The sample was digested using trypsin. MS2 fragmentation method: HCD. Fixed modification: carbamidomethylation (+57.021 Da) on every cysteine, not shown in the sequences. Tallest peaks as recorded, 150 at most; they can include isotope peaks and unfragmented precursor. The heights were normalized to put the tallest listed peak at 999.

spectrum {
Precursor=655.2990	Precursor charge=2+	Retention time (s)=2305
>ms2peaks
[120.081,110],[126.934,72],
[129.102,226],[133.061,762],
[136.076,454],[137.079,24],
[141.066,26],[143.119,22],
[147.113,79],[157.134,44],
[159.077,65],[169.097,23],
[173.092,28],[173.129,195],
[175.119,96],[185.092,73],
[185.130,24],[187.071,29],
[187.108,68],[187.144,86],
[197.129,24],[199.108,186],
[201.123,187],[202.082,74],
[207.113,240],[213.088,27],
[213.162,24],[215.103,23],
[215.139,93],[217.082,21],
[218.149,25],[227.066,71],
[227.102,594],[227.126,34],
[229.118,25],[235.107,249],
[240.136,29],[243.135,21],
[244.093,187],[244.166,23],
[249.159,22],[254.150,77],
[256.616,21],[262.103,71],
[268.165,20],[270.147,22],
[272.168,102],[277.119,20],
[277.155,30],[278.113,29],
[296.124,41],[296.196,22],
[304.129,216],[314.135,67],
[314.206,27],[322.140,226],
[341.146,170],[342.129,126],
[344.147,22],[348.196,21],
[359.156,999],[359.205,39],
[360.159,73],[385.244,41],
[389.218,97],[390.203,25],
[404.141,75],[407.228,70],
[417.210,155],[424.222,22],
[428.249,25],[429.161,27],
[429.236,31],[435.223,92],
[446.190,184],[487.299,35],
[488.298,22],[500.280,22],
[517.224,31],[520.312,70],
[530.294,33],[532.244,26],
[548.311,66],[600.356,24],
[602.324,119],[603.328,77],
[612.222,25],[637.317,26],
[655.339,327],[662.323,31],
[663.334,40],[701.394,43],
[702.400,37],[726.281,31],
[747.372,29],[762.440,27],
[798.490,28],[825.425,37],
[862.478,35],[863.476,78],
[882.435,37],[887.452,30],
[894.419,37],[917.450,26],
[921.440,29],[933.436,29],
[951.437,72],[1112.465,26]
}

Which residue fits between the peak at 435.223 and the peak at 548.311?
Difference 113.088, in line with leucine or isoleucine (L/I) (residue mass 113.084).

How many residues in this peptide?
The peptide is 12 residues long.

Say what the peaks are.
y(3) 359.156
y(1) 133.061
int(PE) 227.102
immonium Y 136.076
b(2) 235.107
a(2) 207.113
b(3) 322.140
b(3)-H2O 304.129
int(SL-CO) 173.129
int(SL) 201.123
y(2)-H2O 244.093
int(PE-CO) 199.108
y(4) 446.190
y(3)-H2O 341.146
b(4)-H2O 417.210
y(3)-NH3 342.129
b(4) 435.223
int(DSNS) 404.141
int(SN) 202.082
y(3) 13C 360.159
int(SP) 185.092
b(9) 951.437
y(2) 262.103
a(4) 407.228
a(5) 520.312
int(SPE) 314.135
b(5) 548.311
int(AS) 159.077
int(SPE-H2O) 296.124
int(ASLL) 385.244
b(6) 663.334
b(5)-H2O 530.294
int(SLLD) 429.236
b(9)-H2O 933.436
int(SLL) 314.206
y(4)-NH3 429.161
int(AS-H2O) 141.066
int(LD) 229.118
immonium Y 13C 137.079
int(SLL-H2O) 296.196

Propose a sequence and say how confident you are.
YASLLDSNSPEN
Posterior probability: 0.99
Runners-up: none

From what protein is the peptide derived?
Large proline-rich protein BAG6 (Bag6-a, A0A2B4SP33), residues 253 to 264.